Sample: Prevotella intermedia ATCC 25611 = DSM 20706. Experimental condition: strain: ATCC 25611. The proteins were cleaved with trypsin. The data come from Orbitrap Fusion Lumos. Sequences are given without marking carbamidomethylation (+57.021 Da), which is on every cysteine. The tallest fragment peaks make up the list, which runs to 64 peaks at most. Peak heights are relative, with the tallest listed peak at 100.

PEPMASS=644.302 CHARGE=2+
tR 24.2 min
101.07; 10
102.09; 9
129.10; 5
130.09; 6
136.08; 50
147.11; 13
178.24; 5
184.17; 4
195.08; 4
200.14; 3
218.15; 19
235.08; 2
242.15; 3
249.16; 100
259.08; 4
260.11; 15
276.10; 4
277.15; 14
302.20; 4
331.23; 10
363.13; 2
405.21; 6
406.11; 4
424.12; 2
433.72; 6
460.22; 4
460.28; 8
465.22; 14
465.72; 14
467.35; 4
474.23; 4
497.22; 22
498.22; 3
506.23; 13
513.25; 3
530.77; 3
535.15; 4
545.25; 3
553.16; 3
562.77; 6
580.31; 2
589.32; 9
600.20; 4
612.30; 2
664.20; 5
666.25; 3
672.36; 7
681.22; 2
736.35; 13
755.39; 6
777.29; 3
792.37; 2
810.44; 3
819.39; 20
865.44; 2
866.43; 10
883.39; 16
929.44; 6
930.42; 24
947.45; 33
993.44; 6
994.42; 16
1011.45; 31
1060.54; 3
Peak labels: 101.07 -> imm(Q), 129.10 -> y1-H2O, 130.09 -> y1-NH3, 136.08 -> imm(Y), 147.11 -> y1, 200.14 -> y2-H2O, 218.15 -> y2, 242.15 -> int. IQ, 249.16 -> a2, 276.10 -> int. QM(ox), 277.15 -> b2, 331.23 -> y3, 405.21 -> b3, 406.11 -> int. M(ox)M(ox)E-H2O, 424.12 -> int. M(ox)M(ox)E, 460.28 -> y4, 474.23 -> y8-CH4SO^2, 497.22 -> y8-H2O^2, 506.23 -> y8^2, 530.77 -> y9-CH4SO^2, 553.16 -> int. M(ox)M(ox)EE, 562.77 -> y9^2, 589.32 -> y5, 612.30 -> parent-CH4SO^2, 672.36 -> y6-CH4SO, 736.35 -> y6, 819.39 -> y7-CH4SO, 883.39 -> y7, 947.45 -> y8-CH4SO, 993.44 -> y8-H2O, 994.42 -> y8-NH3, 1011.45 -> y8, 1060.54 -> y9-CH4SO
Possible peptides: {"YIQM(ox)M(ox)EELAK": "99%"}
Modified residues: oxidation on M4 and oxidation on M5
Elemental formula: C55H90N12O19S2
Theoretical neutral mass: 1286.5887 Da
Intensity explained: 73%
Backbone bonds with an ion: 9 of 9
Measured neutral mass: 1286.589 Da